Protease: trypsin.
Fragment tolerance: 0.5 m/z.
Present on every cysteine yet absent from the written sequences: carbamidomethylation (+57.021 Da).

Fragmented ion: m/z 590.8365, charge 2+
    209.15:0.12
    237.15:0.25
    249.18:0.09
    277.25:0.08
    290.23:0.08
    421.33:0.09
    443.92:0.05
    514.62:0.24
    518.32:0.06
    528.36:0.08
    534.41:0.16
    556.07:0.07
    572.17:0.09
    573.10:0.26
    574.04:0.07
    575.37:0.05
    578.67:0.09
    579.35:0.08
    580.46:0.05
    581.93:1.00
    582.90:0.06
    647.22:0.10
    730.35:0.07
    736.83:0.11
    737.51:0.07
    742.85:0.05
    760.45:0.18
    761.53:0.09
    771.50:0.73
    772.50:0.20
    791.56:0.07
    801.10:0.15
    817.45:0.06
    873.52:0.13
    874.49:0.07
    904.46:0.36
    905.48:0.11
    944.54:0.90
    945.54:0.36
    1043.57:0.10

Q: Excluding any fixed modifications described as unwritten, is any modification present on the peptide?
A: No, nothing to report.

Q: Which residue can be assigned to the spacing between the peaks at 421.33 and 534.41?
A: The residue mass of leucine or isoleucine (L/I) is 113.08, which matches the gap of 113.08.

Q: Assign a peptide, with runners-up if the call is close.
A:
1. HVAIIETIER | 99%

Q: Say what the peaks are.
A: {"precursor-H2O²⁺": 581.93, "y8": 944.54, "y8+i": 945.54, "b2": 237.15, "y6": 760.45, "b5": 534.41, "y7": 873.52, "a2": 209.15, "y5": 647.22, "y9": 1043.57, "y6+i": 761.53, "b4": 421.33, "b3-H2O": 290.23, "y7+i": 874.49, "y4": 518.32}

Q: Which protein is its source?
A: Protocadherin Fat 4 (CGI_10011029, K1QB61), residues 6319 to 6328 (other genes whose proteins hold it: 2).